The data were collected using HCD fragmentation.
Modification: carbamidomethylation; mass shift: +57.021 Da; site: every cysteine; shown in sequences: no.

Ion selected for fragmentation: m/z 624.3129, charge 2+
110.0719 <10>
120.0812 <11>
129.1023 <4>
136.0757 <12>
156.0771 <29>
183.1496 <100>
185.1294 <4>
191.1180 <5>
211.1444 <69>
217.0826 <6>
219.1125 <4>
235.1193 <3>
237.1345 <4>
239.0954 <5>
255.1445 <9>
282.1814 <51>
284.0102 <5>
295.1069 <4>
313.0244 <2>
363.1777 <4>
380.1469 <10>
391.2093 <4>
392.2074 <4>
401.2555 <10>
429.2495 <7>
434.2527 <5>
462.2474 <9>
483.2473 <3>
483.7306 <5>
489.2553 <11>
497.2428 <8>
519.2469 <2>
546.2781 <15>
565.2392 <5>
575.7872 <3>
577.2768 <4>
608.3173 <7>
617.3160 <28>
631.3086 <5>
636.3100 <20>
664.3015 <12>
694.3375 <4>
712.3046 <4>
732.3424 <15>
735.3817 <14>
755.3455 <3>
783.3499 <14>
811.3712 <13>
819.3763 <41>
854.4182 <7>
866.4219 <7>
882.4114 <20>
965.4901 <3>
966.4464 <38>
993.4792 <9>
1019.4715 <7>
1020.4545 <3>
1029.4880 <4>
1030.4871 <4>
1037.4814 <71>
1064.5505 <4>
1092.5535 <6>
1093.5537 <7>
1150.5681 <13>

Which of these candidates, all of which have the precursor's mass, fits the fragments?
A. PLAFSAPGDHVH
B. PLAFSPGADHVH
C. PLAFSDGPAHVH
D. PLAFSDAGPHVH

Answer: D
A count of matched b and y ions gives 17 for A, 17 for B, 19 for C and 21 for D.

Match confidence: very strong
Peak annotations:
  110.0719 imm(H)
  120.0812 imm(F)
  156.0771 y1
  183.1496 a2
  185.1294 internal LA
  191.1180 internal AF-CO
  211.1444 b2
  219.1125 internal AF
  235.1193 internal PH
  237.1345 y2-H2O
  255.1445 y2
  282.1814 b3
  363.1777 internal AGPH
  391.2093 internal GPHV
  392.2074 y3
  401.2555 a4
  429.2495 b4
  483.7306 y9++
  489.2553 y4
  497.2428 b10++
  519.2469 y10++
  546.2781 y5
  575.7872 y11++
  617.3160 y6
  631.3086 b6
  732.3424 y7
  819.3763 y8
  965.4901 a10
  966.4464 y9
  993.4792 b10
  1019.4715 y10-H2O
  1037.4814 y10
  1064.5505 a11
  1092.5535 b11
  1093.5537 b11 isotope
  1150.5681 y11